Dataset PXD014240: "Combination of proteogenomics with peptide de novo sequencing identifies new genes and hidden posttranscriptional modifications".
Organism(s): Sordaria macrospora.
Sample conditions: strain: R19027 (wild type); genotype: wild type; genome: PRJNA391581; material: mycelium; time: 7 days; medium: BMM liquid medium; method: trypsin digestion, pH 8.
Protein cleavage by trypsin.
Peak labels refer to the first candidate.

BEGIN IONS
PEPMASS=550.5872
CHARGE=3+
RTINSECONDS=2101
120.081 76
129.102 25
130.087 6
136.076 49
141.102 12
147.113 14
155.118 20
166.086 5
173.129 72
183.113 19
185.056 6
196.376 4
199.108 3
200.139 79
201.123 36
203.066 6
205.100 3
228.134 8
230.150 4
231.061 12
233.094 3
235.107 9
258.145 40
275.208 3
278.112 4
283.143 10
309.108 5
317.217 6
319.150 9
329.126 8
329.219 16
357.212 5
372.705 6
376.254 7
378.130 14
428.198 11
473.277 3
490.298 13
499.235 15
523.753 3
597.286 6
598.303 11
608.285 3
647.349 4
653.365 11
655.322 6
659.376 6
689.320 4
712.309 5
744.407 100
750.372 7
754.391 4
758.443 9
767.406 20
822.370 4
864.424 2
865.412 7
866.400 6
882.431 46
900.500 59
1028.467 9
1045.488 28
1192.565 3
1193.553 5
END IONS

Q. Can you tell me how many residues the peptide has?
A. 13 amino acid residues.

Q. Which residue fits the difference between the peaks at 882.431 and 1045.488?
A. The residue mass of tyrosine (Y) is 163.063, which matches the gap of 163.057.

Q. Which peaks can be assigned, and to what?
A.
120.081  imm. F
129.102  y1-18
130.087  y1-17
136.076  imm. Y
147.113  y1
200.139  a2
228.134  b2
275.208  y2
376.254  y3
378.130  int DDF
473.277  y4-17
490.298  y4
653.365  y5
750.372  y6-17
767.406  y6
864.424  y7-18
865.412  y7-17
882.431  y7
1028.467  y8-17
1045.488  y8
1192.565  y9

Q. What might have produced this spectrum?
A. NIDDFYDNYNTKK
Match probability: 0.99
Probably mixed in: TVGVPC[Carbamidomethyl]AVAVK (2+, m/z 550.81): b2 201.123, b3 258.145, y3 317.217, b4 357.212, y6 647.349, y7 744.407, y9 900.500